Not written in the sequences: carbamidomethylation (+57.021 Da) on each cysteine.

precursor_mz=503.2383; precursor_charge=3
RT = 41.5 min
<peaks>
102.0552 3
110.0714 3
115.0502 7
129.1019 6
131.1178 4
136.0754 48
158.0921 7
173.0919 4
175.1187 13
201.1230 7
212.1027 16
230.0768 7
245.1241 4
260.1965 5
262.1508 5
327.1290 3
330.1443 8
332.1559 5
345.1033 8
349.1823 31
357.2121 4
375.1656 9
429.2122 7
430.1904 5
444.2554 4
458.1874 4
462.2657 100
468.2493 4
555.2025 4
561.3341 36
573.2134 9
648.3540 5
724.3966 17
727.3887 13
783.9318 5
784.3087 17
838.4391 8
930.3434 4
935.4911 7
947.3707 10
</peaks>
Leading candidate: GGDDLDPNYVLSSR, 0.99
Modifications: none
Calculated monoisotopic mass: 1506.6951 Da
Precursor error: -1.3 ppm
Bond coverage: 12 of 13
Peak labels: 462.2657 = y4+, 136.0754 = imm. Y, 561.3341 = y5+, 349.1823 = y3+, 724.3966 = y6+, 784.3087 = b8+, 212.1027 = int(PN), 175.1187 = y1+, 947.3707 = b9+, 573.2134 = b6+, 375.1656 = int(PNY), 345.1033 = b4+, 838.4391 = y7+, 115.0502 = b2+, 201.1230 = int(LS), 230.0768 = b3+, 935.4911 = y8+, 158.0921 = y1-NH3+, 332.1559 = y3-NH3+, 430.1904 = a5+, 262.1508 = y2+, 444.2554 = y4-H2O+, 930.3434 = b9-NH3+, 555.2025 = b6-H2O+, 468.2493 = y8++, 245.1241 = y2-NH3+, 458.1874 = b5+, 327.1290 = int(DPN)

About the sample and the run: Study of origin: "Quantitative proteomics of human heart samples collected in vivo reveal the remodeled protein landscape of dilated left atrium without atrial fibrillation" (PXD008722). The sample was taken from Homo sapiens. Conditions of this sample: material: right atrium biopsy; clinical group: mitral valve regurgitation; fraction: 12. enzyme=trypsin. The peptide ions were fragmented by HCD; the mass spectrometer was Q Exactive.